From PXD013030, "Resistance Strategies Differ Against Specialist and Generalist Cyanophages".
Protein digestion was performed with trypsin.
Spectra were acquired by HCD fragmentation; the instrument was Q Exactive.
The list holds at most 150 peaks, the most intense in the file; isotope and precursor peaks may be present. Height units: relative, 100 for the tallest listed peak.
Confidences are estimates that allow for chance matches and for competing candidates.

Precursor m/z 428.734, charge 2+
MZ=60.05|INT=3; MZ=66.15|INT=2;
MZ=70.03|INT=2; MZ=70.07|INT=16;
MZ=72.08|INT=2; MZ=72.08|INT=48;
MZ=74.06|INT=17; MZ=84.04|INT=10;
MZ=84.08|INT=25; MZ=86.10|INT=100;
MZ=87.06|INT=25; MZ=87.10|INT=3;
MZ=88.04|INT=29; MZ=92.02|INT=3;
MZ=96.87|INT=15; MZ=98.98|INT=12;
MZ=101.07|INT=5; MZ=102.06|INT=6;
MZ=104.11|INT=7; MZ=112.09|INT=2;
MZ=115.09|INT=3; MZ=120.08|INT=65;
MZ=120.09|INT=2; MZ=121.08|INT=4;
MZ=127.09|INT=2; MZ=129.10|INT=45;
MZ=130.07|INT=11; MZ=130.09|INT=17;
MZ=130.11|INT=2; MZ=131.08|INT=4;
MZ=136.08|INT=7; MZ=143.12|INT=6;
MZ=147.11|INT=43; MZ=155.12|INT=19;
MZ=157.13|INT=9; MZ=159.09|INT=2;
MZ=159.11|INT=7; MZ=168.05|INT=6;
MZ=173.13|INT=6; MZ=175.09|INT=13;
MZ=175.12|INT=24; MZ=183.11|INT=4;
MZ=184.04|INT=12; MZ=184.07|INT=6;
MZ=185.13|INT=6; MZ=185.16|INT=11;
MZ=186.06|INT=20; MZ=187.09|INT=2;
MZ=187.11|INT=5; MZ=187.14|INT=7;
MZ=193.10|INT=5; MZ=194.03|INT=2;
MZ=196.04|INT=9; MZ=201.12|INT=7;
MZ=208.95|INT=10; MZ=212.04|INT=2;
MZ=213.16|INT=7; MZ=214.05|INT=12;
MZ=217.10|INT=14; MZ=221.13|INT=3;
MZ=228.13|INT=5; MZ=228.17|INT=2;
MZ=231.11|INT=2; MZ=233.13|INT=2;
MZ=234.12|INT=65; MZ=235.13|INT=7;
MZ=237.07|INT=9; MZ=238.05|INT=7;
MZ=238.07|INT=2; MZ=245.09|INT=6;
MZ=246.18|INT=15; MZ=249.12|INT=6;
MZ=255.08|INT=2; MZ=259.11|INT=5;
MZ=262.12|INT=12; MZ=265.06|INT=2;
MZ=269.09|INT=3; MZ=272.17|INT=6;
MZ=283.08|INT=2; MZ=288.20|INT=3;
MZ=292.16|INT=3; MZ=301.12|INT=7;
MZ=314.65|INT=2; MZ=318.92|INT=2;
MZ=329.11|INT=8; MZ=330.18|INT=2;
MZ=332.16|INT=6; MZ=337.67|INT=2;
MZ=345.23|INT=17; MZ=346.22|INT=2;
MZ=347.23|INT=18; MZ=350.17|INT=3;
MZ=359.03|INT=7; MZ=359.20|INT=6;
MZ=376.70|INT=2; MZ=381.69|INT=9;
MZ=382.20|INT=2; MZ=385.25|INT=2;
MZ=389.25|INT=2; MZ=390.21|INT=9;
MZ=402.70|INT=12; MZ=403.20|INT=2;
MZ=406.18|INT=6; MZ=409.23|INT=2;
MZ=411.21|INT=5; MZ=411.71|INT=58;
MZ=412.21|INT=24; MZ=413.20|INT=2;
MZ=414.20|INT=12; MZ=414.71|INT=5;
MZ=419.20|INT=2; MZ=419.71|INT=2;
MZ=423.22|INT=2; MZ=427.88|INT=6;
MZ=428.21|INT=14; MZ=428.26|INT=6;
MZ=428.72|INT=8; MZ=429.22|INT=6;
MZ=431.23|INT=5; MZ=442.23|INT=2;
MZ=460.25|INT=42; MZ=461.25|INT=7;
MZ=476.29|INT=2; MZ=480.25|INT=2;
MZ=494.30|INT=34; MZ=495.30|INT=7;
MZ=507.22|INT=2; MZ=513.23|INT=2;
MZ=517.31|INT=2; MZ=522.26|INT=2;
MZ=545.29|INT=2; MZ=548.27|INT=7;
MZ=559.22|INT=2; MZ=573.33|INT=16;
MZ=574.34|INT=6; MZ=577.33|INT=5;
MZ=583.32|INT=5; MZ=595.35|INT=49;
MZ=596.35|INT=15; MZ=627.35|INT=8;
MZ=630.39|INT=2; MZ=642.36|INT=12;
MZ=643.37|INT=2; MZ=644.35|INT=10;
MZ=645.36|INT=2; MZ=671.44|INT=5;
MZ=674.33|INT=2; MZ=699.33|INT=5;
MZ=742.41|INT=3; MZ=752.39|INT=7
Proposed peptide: NFTFTVK (99%)
Theoretical neutral mass: 855.4491 Da
Explained intensity: 36%
Observed mass: 855.453 Da
Identified fragments: 72.08 imm. V, 74.06 imm. T, 84.08 imm. K-NH3, 87.06 a1+, 120.08 imm. F, 121.08 imm. F 13C, 129.10 y1-H2O+, 130.09 y1-NH3+, 130.11 y1-H2O+ 13C, 147.11 y1+, 228.17 y2-H2O+, 234.12 a2+, 235.13 a2+ 13C, 245.09 b2-NH3+, 246.18 y2+, 262.12 b2+, 332.16 int. TFT-H2O, 347.23 y3+, 350.17 int. TFT, 476.29 y4-H2O+, 494.30 y4+, 495.30 y4+ 13C, 577.33 y5-H2O+, 595.35 y5+, 596.35 y5+ 13C, 742.41 y6+